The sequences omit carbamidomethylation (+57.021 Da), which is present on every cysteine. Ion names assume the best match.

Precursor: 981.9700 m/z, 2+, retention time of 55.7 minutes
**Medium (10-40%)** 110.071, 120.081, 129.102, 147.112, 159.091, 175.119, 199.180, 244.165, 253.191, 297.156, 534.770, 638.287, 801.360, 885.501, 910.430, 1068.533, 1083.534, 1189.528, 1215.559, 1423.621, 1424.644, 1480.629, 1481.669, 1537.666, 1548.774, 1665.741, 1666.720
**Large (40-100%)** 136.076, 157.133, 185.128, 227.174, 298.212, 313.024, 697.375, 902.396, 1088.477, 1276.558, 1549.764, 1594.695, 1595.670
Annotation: 638.287 y5+, 801.360 y6+ +Y, 902.396 y7+ +T, 1088.477 y8+ +W, 1189.528 y9+ +T, 1276.558 y10+ +S, 1423.621 y11+ +F, 1480.629 y12+ +G, 1537.666 y13+ +G, 1594.695 y14+ +G, 1665.741 y15+ +A, 185.128 b2+ +AL, 298.212 b3+ +L, 157.133 a2+, 199.180 LL-CO internal, 227.174 LL internal, 120.081 immonium F, 136.076 immonium Y, 159.091 immonium W
Rank 1: ALLAGGGFSTWTYRQGYD (confidence 99%)
Modified residues: none | Monoisotopic mass: 1961.9272 Da | Error: -0.9 ppm | Protein: Exostosin-2 (EXT2, Q93063) | Position in protein: 210-227 | Precursor neutral mass: 1961.925 Da | Order not fixed by the main ion series: A1-L2, R14-D18

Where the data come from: The material is from Homo sapiens. Fragmentation by HCD.